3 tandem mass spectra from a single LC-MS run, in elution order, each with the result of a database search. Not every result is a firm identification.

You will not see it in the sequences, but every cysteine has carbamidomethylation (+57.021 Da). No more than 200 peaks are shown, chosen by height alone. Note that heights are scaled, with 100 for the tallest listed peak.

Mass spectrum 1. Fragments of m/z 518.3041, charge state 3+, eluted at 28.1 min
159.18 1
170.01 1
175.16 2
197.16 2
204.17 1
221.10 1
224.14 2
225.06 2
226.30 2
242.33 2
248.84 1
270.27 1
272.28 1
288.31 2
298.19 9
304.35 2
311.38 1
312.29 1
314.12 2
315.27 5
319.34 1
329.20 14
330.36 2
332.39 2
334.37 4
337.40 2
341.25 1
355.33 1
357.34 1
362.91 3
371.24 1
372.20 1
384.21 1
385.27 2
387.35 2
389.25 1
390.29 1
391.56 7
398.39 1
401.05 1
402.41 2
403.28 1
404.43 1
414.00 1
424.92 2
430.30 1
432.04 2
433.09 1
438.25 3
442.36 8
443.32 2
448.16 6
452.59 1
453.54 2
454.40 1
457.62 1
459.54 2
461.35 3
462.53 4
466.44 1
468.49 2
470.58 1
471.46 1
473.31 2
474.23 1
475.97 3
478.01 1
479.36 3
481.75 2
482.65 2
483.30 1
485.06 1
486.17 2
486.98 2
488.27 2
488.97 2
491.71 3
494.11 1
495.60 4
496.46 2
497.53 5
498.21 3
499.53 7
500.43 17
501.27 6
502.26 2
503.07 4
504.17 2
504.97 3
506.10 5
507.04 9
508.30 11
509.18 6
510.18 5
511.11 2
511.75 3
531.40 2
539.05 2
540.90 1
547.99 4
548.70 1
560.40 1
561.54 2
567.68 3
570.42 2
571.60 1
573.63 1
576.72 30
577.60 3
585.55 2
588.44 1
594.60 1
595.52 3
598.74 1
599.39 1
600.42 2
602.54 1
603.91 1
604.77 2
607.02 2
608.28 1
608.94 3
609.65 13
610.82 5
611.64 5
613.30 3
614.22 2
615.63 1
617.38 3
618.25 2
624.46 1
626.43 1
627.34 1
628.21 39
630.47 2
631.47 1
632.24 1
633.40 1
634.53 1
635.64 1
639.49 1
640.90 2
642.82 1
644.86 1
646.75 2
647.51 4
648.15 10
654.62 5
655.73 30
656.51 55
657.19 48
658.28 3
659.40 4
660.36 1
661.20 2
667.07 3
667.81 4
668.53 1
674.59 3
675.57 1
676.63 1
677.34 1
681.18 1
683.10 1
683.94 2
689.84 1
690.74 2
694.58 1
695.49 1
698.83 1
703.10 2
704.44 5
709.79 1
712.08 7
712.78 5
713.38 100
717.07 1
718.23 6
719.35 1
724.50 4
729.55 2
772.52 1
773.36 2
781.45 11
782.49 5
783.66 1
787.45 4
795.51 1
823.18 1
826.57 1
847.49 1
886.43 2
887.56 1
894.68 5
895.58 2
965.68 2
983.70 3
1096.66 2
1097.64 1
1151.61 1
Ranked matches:
1. KLCGTVLGGPKLPGR (0.99)
Peak labels: 713.38 y14 2+, 656.51 y13 2+, 576.72 y12 2+, 329.20 y3, 781.45 y8, 442.36 y4, 894.68 y9, 782.49 y8 isotope, 497.53 y10 2+, 724.50 y7, 659.40 b6, 362.91 y7 2+, 983.70 b10, 175.16 y1, 895.58 y9 isotope, 570.42 y5, 886.43 b9, 443.32 y4 isotope, 887.56 b9 isotope, 660.36 b6 isotope, 571.60 y5 isotope

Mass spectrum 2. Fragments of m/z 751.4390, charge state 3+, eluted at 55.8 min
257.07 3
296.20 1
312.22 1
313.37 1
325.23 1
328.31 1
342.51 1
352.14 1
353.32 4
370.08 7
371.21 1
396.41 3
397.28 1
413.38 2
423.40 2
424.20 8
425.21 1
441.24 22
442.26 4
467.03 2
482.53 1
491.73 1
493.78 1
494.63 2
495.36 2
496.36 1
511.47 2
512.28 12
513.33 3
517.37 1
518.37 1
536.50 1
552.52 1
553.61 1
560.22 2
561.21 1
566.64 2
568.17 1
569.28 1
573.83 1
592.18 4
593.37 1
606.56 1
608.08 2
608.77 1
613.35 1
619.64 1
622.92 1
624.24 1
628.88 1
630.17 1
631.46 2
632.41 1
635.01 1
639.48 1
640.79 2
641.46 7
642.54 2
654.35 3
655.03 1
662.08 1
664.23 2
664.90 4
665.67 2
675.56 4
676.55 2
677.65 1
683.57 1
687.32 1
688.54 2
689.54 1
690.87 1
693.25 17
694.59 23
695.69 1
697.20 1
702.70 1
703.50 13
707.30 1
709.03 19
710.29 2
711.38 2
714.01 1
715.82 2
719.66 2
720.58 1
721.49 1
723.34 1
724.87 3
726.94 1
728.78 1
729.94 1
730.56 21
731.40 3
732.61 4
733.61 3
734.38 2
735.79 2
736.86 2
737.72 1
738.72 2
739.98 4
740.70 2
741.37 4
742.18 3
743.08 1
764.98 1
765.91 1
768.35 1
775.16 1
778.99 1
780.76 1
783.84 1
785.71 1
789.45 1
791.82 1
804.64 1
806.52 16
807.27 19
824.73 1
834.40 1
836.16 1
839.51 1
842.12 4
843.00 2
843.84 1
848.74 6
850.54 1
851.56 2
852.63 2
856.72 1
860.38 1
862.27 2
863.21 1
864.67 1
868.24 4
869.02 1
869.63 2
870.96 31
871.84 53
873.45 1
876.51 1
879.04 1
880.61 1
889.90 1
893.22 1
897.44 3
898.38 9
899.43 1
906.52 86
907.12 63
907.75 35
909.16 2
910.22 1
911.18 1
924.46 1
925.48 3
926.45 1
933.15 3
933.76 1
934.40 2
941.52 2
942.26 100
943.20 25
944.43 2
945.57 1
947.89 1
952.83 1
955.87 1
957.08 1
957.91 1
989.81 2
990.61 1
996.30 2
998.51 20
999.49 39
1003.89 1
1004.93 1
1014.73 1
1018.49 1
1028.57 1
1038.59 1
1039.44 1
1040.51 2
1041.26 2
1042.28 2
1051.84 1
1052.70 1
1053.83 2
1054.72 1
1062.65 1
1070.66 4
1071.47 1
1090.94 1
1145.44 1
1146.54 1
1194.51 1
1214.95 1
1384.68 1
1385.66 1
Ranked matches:
1. GAQLAAENLGISLASLLLNKGAK (0.99)
Peak labels: 942.26 y19 2+, 906.52 y18 2+, 870.96 y17 2+, 441.24 b5, 998.51 y20 2+, 709.03 y21 3+, 693.25 y14 2+, 806.52 y16 2+, 512.28 b6, 424.20 b5-NH3, 370.08 b4, 641.46 b7, 442.26 b5 isotope, 513.33 b6 isotope, 642.54 b7 isotope, 371.21 b4 isotope, 425.21 b5-NH3 isotope

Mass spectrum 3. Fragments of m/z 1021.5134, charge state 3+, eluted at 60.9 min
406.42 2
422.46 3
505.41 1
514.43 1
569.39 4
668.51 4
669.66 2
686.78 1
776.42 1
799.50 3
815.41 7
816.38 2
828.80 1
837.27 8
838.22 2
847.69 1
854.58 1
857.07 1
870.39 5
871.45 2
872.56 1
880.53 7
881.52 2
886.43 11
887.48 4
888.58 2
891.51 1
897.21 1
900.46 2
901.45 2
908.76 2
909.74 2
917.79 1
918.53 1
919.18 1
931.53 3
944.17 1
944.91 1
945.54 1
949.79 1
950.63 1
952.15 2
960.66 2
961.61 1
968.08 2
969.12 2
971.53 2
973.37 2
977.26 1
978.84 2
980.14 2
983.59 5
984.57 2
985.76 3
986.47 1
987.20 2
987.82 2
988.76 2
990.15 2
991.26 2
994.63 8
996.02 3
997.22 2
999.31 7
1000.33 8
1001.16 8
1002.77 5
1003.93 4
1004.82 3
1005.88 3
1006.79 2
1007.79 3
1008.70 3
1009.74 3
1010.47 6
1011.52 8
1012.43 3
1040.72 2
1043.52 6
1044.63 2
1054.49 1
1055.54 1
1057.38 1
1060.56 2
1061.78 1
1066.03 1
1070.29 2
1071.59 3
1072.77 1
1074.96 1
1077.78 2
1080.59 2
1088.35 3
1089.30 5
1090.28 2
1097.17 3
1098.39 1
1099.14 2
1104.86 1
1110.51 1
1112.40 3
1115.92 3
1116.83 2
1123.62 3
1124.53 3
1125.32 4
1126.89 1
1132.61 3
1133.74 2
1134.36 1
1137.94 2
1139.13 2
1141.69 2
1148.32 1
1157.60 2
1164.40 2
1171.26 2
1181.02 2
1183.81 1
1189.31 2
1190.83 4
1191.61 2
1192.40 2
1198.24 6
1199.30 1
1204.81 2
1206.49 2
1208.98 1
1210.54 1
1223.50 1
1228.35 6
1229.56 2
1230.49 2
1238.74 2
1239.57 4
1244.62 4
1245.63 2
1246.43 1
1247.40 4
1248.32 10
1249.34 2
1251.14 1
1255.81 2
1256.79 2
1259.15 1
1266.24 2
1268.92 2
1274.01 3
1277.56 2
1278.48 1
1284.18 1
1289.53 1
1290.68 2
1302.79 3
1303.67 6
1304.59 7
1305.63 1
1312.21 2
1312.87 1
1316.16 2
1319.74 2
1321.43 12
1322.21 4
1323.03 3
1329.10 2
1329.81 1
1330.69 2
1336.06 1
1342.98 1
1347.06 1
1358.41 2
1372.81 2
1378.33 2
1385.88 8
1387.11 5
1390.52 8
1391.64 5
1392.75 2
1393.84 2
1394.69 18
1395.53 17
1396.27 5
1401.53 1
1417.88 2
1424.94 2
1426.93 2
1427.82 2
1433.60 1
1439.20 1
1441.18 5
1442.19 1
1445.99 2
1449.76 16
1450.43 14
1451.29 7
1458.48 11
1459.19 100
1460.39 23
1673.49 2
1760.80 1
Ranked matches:
1. ILGEDSSKNVFLSPM[+15.9949]SISSALAMVFM[+15.9949]GAK (0.65)
2. ILGEDSSKNVFLSPMSISSALAM[+15.9949]VFM[+15.9949]GAK (0.30)
Positional isomers that this scan does not fully resolve.
Peak labels, assuming the first: 1459.19 b28 2+, 1394.69 b26 2+, 1449.76 b28-H2O 2+, 1450.43 b28-NH3 2+, 1321.43 b25 2+, 837.27 y16 2+, 1043.52 b10, 1228.35 y12, 1010.47 y19 2+, 1303.67 b12, 870.39 y8, 1044.63 b10 isotope, 871.45 y8 isotope

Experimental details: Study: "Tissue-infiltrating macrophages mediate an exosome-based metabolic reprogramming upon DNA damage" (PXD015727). Organism: Mus musculus. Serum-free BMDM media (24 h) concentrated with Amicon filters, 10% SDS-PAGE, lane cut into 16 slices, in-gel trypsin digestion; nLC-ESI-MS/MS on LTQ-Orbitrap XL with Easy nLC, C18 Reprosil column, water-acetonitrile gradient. Recorded for this sample: run type: fraction series; material: bone marrow-derived macrophage conditioned medium; medium: serum-free medium; time: 24 hours culture; extract: SDS-PAGE gel slices, in-gel trypsin digest. Protein cleavage by trypsin. MS2 resolution: low (0.5 m/z tolerance).